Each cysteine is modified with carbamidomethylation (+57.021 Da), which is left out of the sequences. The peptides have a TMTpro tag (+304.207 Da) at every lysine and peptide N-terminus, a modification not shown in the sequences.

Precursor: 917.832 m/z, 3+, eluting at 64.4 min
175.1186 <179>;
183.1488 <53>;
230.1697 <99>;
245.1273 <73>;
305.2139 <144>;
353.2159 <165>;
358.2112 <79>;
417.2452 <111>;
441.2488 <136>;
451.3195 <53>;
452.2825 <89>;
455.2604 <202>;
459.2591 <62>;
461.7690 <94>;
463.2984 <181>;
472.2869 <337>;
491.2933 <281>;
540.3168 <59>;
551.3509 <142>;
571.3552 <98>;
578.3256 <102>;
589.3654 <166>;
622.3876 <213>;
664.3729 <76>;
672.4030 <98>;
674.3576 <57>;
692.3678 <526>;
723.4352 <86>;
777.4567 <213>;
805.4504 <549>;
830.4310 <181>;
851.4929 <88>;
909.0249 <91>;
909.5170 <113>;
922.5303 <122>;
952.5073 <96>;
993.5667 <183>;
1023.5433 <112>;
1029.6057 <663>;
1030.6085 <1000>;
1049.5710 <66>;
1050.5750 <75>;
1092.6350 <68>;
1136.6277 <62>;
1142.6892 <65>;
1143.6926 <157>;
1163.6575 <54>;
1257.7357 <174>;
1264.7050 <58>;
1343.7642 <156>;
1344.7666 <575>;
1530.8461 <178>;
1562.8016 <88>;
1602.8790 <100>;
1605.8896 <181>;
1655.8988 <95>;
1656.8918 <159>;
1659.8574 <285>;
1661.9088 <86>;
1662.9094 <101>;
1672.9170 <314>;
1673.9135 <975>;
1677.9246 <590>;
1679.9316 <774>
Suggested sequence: FVATQAAVPPAEELAFTDSLITR
Reliability: confident
Competing matches: n/a
PTMs: only the fixed ones
Chemical formula: C119[13C]7H200N28[15N]2O38
Theoretical neutral mass: 2750.4815 Da
Bonds covered: 14 of 22
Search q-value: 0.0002
Protein match: Geranylgeranyl transferase type-2 subunit alpha (RABGGTA, Q92696)
Residues: 151-173
Taxon: Homo sapiens
Measured neutral mass: 2750.474 Da
Residues whose order the peaks leave open: P10-E13, F16-D18, S19-T22
Ions assigned: y1 175.1186, intact tag 305.2139, b1 452.2825, b2 551.3509, y5-H2O 571.3552, y5 589.3654, b3 622.3876, b4 723.4352, y15++ 830.4310, b5 851.4929, b6 922.5303, y8 952.5073, b7 993.5667, y9 1023.5433, b8 1092.6350, y10 1136.6277, y14 1562.8016, y15 1659.8574

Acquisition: The specimen is from Homo sapiens. Recorded for this sample: strain: SK-N-BE(2)C; material: cells; medium: DMEM with 10% fetal bovine serum; mixed conditions: Regorafenib vs DMSO vehicle, DHODH shRNA knockdown vs LacZ control; fraction: fraction 7. Protein digestion was performed with trypsin. Run on Orbitrap Fusion Lumos, fragmented with HCD.